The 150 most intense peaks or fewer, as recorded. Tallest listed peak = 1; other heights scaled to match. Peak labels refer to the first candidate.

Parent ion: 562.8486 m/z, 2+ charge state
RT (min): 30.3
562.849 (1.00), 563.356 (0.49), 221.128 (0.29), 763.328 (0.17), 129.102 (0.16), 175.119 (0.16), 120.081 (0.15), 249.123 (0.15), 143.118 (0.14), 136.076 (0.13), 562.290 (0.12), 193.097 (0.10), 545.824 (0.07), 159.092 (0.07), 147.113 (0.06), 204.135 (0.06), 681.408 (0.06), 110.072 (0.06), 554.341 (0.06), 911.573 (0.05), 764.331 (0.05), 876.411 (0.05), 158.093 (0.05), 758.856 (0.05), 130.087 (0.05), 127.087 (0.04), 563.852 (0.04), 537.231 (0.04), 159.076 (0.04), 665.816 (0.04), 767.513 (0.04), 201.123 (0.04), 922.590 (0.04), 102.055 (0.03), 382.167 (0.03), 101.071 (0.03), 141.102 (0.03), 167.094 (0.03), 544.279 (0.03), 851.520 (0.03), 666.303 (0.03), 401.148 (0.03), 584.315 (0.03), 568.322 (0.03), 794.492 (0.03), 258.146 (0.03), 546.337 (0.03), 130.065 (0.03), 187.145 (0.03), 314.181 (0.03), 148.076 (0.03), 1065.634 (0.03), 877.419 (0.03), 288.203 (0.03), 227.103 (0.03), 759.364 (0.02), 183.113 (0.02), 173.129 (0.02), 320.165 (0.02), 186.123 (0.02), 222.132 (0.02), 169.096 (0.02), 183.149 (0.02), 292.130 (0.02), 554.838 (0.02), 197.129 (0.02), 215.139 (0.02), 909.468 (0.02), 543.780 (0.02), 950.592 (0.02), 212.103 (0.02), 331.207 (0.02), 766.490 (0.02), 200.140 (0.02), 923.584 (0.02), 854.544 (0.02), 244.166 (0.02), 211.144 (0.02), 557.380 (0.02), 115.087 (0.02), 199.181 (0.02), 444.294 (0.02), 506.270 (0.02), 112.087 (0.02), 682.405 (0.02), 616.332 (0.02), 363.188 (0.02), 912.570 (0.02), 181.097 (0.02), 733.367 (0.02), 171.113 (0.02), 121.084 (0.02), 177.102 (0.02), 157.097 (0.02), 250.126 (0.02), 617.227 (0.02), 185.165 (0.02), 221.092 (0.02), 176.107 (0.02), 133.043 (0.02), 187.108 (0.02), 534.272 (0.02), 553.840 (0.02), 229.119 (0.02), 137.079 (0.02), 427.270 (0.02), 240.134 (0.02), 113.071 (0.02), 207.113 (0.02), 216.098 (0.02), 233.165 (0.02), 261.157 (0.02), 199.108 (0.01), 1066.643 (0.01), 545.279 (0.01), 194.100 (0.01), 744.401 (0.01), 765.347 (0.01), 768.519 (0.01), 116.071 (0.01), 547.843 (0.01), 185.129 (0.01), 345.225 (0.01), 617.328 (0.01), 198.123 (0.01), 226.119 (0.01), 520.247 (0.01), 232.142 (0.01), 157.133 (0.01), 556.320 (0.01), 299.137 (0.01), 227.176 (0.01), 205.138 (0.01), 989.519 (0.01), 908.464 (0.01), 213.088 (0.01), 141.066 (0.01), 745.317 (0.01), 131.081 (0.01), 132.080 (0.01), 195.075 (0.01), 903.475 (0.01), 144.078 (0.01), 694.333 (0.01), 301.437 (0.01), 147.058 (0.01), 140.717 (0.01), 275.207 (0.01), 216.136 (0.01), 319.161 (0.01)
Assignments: 175.119 y1 +R | 331.207 y3 +GV | 444.294 y4 +I | 557.380 y5 +L | 767.513 y7 +PL | 854.544 y8 +S | 911.573 y9 +G | 568.322 b5 | 681.408 b6 +L | 794.492 b7 +I | 851.520 b8 +G | 950.592 b9 +V | 158.093 y1-NH3 | 314.181 y3-NH3 | 427.270 y4-NH3 | 922.590 a9 | 553.840 parent-H2O^2+ | 554.341 parent-NH3^2+ | 562.849 parent^2+ | 112.087 immonium R-NH3 | 554.838 parent-NH3^2+ isotope | 563.356 parent^2+ isotope | 768.519 y7 isotope | 912.570 y9 isotope
Top hit: [Carbamidomethyl]-RGSPLLIGVR
Assignment confidence: 0.85
Formula: C49H89N17O13
Theoretical neutral mass: 1123.6826 Da
Intensity explained: 36%
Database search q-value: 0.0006
Observed mass: 1123.683 Da
Order not shown by the fragments: P4-L5

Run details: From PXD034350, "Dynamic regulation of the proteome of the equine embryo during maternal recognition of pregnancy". Sample species: Equus caballus. Sample details: material: embryo (conceptus). The digesting enzyme was trypsin. Acquisition: HCD on Q Exactive HF.